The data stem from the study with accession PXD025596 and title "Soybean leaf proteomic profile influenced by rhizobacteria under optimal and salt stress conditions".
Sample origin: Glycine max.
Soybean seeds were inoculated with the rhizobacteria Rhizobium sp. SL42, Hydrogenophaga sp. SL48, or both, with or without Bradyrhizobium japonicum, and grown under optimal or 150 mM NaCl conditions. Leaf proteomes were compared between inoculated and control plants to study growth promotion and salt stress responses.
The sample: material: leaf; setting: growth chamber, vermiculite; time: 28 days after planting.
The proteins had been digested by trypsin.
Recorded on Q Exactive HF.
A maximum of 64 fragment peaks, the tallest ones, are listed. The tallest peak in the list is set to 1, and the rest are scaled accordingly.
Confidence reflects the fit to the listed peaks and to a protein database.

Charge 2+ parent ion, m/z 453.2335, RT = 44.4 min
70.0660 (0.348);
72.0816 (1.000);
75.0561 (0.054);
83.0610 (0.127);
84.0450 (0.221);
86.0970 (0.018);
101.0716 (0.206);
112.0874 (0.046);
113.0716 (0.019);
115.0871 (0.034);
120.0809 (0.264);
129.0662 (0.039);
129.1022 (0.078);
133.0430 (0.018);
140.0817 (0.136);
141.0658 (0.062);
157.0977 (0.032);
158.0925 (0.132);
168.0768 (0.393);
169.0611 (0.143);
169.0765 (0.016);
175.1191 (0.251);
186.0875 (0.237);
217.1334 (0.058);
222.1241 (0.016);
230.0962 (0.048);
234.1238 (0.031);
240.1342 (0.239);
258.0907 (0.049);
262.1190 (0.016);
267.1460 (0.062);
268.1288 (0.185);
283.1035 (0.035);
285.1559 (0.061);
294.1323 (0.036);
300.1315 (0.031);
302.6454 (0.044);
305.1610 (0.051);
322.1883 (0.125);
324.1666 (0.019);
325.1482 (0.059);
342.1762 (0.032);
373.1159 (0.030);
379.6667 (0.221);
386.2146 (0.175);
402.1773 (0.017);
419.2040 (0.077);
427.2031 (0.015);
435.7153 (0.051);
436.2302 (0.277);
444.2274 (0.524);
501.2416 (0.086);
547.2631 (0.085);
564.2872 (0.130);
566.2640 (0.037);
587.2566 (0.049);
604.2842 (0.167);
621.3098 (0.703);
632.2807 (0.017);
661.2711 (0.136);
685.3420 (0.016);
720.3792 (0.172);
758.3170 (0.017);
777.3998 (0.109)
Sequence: QGVGQNFR (confidence 0.99)
Calculated monoisotopic mass: 904.4515 Da; Precursor mass error: +1.0 ppm; Intensity explained: 73%; Backbone bonds with an ion: 7 of 7; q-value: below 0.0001; Measured neutral mass: 904.452 Da; Stretches of unproven order: none
Explained peaks: imm V = 72.08 | imm Q-17 = 84.05 | a(1) = 101.07 | imm R-17 = 112.09 | imm F = 120.08 | internal GV-28 = 129.10 | internal GV = 157.10 | a(2) = 158.09 | b(2)-18 = 168.08 | b(2)-17 = 169.06 | y(1) = 175.12 | b(2) = 186.09 | internal NF-28 = 234.12 | internal NF = 262.12 | b(3)-18 = 267.15 | b(3)-17 = 268.13 | b(3) = 285.16 | internal GQN = 300.13 | y(5)-17(2+) = 302.65 | y(2)-17 = 305.16 | y(2) = 322.19 | b(4)-18 = 324.17 | b(4)-17 = 325.15 | b(4) = 342.18 | y(3)-17 = 419.20 | y(3) = 436.23 | precursor-18(2+) = 444.23 | y(4)-17 = 547.26 | y(4) = 564.29 | b(6)-18 = 566.26 | y(5)-17 = 604.28 | y(5) = 621.31 | y(6) = 720.38 | y(7) = 777.40